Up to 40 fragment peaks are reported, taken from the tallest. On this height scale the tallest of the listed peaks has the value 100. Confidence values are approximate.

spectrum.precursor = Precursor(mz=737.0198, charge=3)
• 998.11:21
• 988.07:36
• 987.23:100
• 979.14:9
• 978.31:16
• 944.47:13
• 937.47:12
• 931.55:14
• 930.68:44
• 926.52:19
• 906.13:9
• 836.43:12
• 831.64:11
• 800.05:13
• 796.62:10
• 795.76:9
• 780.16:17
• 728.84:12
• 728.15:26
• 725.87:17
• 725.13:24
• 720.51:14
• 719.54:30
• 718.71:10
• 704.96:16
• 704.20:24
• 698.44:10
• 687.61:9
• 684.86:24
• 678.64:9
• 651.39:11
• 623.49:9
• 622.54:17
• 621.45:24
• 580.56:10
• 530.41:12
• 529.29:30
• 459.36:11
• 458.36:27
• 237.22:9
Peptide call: VHLTC(cam)GPEHQLTNAYEPSR 0.90
Mods: carbamidomethylation on C5 | Formula: C94H145N29O31S | Monoisotopic mass: 2208.0382 Da | Mass error: -0.3 ppm | Share of listed intensity explained: 35% | Precursor neutral mass: 2208.038 Da | Stretches of unproven order: V1-H2, T4-C5, G6-Q10, N13-A14, Y15-R19
Identified fragments: 651.39 y5 | 836.43 y7 | 937.47 y8 | 800.05 y14++ | 930.68 y16++ | 987.23 y17++ | 237.22 b2 | 580.56 b10++ | 687.61 b12++ | 780.16 b14++ | 704.20 y18+++ or y6-H2O

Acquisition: The biological source of the sample is Magallana gigas. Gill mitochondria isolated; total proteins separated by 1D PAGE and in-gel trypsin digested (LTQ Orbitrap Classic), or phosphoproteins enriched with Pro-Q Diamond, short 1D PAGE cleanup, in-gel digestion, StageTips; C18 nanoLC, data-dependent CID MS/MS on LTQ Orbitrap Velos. Recorded for this sample: material: gill mitochondria; extract: phosphoprotein-enriched mitochondrial proteins. The proteins had been digested by trypsin. Fragment ions were generated by CID. Low-resolution MS/MS; allow 0.5 m/z on fragment masses.